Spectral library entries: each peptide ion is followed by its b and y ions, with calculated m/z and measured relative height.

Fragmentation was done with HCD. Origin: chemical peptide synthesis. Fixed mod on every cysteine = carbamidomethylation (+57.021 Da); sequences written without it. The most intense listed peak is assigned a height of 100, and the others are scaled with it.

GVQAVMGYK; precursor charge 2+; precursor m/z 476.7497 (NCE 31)
peak 147.113 100.0 (y1); peak 157.097 45.8 (b2); peak 249.623 0.9 (y4^2+)
peak 285.156 14.2 (b3); peak 310.176 8.4 (y2); peak 356.193 7.7 (b4)
peak 367.198 29.3 (y3); peak 455.261 9.7 (b5); peak 498.238 23.2 (y4)
peak 597.307 16.8 (y5); peak 643.323 0.3 (b7); peak 668.344 42.9 (y6)
peak 796.402 22.3 (y7); peak 806.387 4.1 (b8)

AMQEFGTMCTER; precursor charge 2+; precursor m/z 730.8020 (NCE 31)
peak 175.119 68.4 (y1); peak 203.085 40.5 (b2); peak 304.162 2.3 (y2)
peak 331.143 18.8 (b3); peak 399.168 3.8 (y6^2+); peak 405.209 9.1 (y3)
peak 460.186 12.5 (b4); peak 501.213 6.0 (y8^2+); peak 565.240 27.5 (y4)
peak 696.280 12.2 (y5); peak 797.328 41.5 (y6); peak 854.349 100.0 (y7)
peak 896.364 5.1 (b8); peak 1001.418 71.6 (y8); peak 1130.460 91.0 (y9)
peak 1258.519 22.3 (y10)

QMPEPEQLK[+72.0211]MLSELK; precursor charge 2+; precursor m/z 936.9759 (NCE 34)
peak 147.113 92.0 (y1); peak 260.106 37.2 (b2); peak 260.197 56.9 (y2)
peak 476.271 28.9 (y4); peak 589.356 24.8 (y5); peak 694.379 67.3 (y11^2+)
peak 720.396 27.7 (y6); peak 920.512 47.9 (y7); peak 1033.596 36.8 (y8)
peak 1161.655 34.1 (y9); peak 1387.750 100.0 (y11); peak 1613.845 57.7 (y13)

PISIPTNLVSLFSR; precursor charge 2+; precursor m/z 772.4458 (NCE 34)
peak 175.119 3.1 (y1); peak 211.144 17.0 (b2); peak 262.151 1.0 (y2)
peak 298.176 34.6 (b3); peak 409.219 1.2 (y3); peak 411.260 2.0 (b4)
peak 522.303 1.0 (y4); peak 567.319 2.6 (y10^2+); peak 609.336 4.5 (y5)
peak 623.861 0.5 (y11^2+); peak 708.404 5.1 (y6); peak 821.488 2.5 (y7)
peak 935.531 3.4 (y8); peak 1036.579 5.4 (y9); peak 1133.631 100.0 (y10)
peak 1246.715 4.9 (y11); peak 1333.747 23.2 (y12); peak 1446.832 2.1 (y13)

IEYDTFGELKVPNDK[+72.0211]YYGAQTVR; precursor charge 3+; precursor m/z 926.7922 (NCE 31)
peak 175.119 33.1 (y1); peak 243.134 86.5 (b2); peak 274.187 18.0 (y2)
peak 316.180 0.8 (y6^2+); peak 375.235 9.8 (y3); peak 397.711 1.5 (y7^2+)
peak 406.197 5.3 (b3); peak 503.294 5.7 (y4); peak 521.224 2.9 (b4)
peak 574.331 100.0 (y5); peak 598.795 1.5 (b10^2+); peak 631.352 31.8 (y6)
peak 696.856 2.8 (b12^2+); peak 742.362 15.4 (y12^2+); peak 794.416 39.2 (y7)
peak 826.362 8.3 (b7); peak 855.944 2.5 (y14^2+); peak 957.479 22.1 (y8)
peak 992.981 0.8 (b16^2+); peak 1005.518 3.2 (y17^2+); peak 1079.052 0.8 (y18^2+)
peak 1138.542 1.3 (b19^2+); peak 1157.595 3.6 (y9); peak 1196.583 0.5 (b10)
peak 1268.621 3.4 (y21^2+); peak 1272.622 1.4 (y10); peak 1295.652 7.3 (b11)
peak 1392.705 3.0 (b12); peak 1483.718 33.3 (y12); peak 1582.786 8.6 (y13)
peak 1621.774 1.1 (b14); peak 1710.881 0.8 (y14); peak 1823.965 0.4 (y15)
peak 1984.954 2.5 (b16)

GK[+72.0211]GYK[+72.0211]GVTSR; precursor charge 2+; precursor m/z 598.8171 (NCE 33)
peak 175.119 5.7 (y1); peak 258.145 21.6 (b2); peak 262.151 3.8 (y2)
peak 315.166 16.3 (b3); peak 360.206 2.4 (y6^2+); peak 363.199 10.1 (y3)
peak 441.738 0.9 (y7^2+); peak 462.267 3.3 (y4); peak 468.245 1.0 (b8^2+)
peak 470.248 0.5 (y8^2+); peak 478.230 3.8 (b4); peak 519.289 35.6 (y5)
peak 570.306 1.9 (y9^2+); peak 678.346 1.2 (b5); peak 719.405 26.0 (y6)
peak 834.436 0.4 (b7); peak 882.468 13.6 (y7); peak 939.489 100.0 (y8)

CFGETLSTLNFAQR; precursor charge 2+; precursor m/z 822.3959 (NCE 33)
peak 175.119 23.0 (y1); peak 303.178 8.5 (y2); peak 308.106 37.1 (b2)
peak 365.128 47.1 (b3); peak 374.215 14.4 (y3); peak 494.170 10.3 (b4)
peak 521.283 12.5 (y4); peak 595.218 5.1 (b5); peak 635.326 27.0 (y5)
peak 708.302 1.3 (b6); peak 748.410 19.3 (y6); peak 849.458 32.9 (y7)
peak 936.490 100.0 (y8); peak 1049.574 52.8 (y9); peak 1150.621 64.6 (y10)
peak 1279.664 14.1 (y11); peak 1336.686 73.4 (y12); peak 1483.754 5.1 (y13)

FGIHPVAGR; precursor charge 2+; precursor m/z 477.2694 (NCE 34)
peak 175.119 16.7 (y1); peak 205.097 3.4 (b2); peak 232.140 1.3 (y2)
peak 250.153 5.5 (y5^2+); peak 303.178 3.0 (y3); peak 318.181 0.7 (b3)
peak 318.682 19.6 (y6^2+); peak 375.224 0.8 (y7^2+); peak 402.246 5.2 (y4)
peak 403.735 4.1 (y8^2+); peak 455.240 6.6 (b4); peak 499.299 100.0 (y5)
peak 636.358 13.5 (y6); peak 651.361 0.3 (b6); peak 749.442 1.2 (y7)
peak 806.463 1.6 (y8)

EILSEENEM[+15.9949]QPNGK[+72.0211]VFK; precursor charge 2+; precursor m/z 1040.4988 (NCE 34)
peak 147.113 26.2 (y1); peak 243.134 57.8 (b2); peak 294.181 55.0 (y2)
peak 650.387 26.5 (y5); peak 861.483 100.0 (y7)

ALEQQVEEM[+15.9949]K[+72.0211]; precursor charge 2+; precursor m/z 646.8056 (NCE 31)
peak 185.128 100.0 (b2); peak 219.134 2.3 (y1); peak 314.171 28.4 (b3)
peak 442.230 9.3 (b4); peak 490.224 4.2 (y7^2+); peak 495.212 16.6 (y3)
peak 570.288 6.3 (b5); peak 611.287 6.0 (y9^2+); peak 624.255 54.8 (y4)
peak 669.357 4.4 (b6); peak 723.323 31.8 (y5); peak 851.382 16.2 (y6)
peak 979.440 13.6 (y7); peak 1108.483 27.4 (y8)